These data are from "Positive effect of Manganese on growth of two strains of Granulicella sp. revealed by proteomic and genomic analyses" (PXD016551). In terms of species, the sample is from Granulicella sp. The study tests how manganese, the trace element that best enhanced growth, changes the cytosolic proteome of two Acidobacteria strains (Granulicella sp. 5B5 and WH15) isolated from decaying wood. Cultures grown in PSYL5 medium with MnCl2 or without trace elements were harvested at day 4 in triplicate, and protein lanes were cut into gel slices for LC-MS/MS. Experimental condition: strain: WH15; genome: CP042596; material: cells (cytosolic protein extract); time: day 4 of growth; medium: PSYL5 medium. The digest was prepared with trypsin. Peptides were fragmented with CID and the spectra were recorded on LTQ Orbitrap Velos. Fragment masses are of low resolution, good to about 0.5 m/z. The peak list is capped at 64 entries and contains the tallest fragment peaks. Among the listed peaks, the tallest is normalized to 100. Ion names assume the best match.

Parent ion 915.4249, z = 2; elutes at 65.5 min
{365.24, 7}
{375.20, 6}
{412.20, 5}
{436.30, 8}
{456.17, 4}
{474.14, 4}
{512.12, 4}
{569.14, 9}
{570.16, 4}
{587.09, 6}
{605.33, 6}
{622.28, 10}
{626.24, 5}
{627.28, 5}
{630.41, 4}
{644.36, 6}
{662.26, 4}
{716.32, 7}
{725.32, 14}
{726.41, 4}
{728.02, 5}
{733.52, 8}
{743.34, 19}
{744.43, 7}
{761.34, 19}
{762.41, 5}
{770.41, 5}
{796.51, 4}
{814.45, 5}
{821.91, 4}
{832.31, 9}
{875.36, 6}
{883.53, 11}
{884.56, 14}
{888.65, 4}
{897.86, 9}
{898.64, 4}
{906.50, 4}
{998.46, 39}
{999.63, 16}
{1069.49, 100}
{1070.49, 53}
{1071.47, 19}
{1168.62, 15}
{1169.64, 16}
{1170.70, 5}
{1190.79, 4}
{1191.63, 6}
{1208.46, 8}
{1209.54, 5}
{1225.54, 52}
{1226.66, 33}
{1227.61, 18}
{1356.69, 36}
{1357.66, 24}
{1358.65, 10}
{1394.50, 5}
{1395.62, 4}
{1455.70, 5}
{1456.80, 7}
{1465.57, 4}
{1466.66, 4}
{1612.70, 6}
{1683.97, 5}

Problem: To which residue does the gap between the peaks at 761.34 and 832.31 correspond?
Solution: Gap of 70.97 observed, consistent with residue mass 71.04 for alanine (A).

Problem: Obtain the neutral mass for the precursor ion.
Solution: By the relation M = (m/z − 1.00728) × 2, M is 1828.835 Da.

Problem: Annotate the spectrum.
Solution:
365.24 → y3
375.20 → b4
436.30 → y4
456.17 → b5-H2O
474.14 → b5
622.28 → y6
644.36 → b7-H2O
662.26 → b7
743.34 → b8-H2O
744.43 → b8-H2O 13C
761.34 → b8
762.41 → b8 13C
814.45 → b9-H2O
832.31 → b9
883.53 → y8
906.50 → parent-H2O++
998.46 → y9
999.63 → y9 13C
1069.49 → y10
1070.49 → y10 13C
1168.62 → y11
1191.63 → b12-NH3
1208.46 → b12
1209.54 → b12 13C
1225.54 → y12
1226.66 → y12 13C
1356.69 → y13
1357.66 → y13 13C
1394.50 → b14
1395.62 → b14 13C
1455.70 → y14
1465.57 → b15
1466.66 → b15 13C
1612.70 → b16

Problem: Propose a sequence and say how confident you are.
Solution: STGEVMGVADNFGEAFAK - 0.99